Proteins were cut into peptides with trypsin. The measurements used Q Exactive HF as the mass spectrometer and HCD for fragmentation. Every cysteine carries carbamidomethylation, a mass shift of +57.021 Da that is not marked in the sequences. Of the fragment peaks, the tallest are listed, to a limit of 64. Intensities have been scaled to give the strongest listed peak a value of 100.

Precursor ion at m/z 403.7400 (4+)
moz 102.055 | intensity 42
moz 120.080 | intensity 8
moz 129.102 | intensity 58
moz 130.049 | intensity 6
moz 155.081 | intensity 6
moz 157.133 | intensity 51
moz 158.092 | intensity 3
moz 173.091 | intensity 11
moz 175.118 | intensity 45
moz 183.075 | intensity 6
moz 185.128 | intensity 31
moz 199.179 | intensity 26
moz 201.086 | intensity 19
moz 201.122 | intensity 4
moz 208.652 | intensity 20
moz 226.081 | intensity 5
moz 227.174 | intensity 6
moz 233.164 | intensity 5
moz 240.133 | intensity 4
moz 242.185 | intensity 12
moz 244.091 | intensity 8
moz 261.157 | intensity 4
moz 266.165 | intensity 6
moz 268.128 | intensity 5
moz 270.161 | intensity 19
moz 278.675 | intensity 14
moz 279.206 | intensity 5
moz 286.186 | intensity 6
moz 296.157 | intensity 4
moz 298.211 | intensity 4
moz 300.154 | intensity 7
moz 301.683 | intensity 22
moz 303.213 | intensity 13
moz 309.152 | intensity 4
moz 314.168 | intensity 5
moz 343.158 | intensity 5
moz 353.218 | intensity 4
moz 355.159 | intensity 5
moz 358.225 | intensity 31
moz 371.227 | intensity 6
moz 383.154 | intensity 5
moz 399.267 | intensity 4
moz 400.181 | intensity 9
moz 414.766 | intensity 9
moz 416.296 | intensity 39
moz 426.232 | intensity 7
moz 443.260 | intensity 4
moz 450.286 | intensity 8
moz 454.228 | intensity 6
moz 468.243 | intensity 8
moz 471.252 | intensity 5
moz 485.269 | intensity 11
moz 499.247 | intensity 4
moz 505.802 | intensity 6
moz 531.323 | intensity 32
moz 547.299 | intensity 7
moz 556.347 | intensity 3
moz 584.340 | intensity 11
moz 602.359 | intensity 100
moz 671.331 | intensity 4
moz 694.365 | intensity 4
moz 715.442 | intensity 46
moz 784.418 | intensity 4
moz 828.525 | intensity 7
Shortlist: {"LKENVEALIADLKR": "high, 99%"}
Mods: none
Formula: C71H126N20O22
Calculated mass: 1610.9356 Da
Error: -2.9 ppm
Matched intensity: 77%
Backbone bonds with an ion: 12 of 13
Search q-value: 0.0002
Measured neutral mass: 1610.931 Da
Annotation:
602.359: y5
157.133: int AL-CO
715.442: y6
175.118: y1
102.055: immonium E
416.296: y3
531.323: y4
185.128: int AL
358.225: y6 2+
199.179: int LI-CO
301.683: y5 2+
208.652: y3 2+
201.086: int EA
303.213: y2
242.185: b2
485.269: b4
584.340: b5
173.091: int EA-CO
414.766: y7 2+
450.286: y8 2+
244.091: int EN
468.243: b4-NH3
300.154: int VEA
828.525: y7
227.174: int LI
266.165: y4 2+
183.075: int EA-H2O
371.227: b3
286.186: y2-NH3
314.168: int EAL
343.158: int ENV
226.081: int EN-H2O
471.252: int KENV
298.211: int ALI
353.218: b3-H2O
296.157: int EAL-H2O
399.267: y3-NH3
784.418: b7
158.092: y1-NH3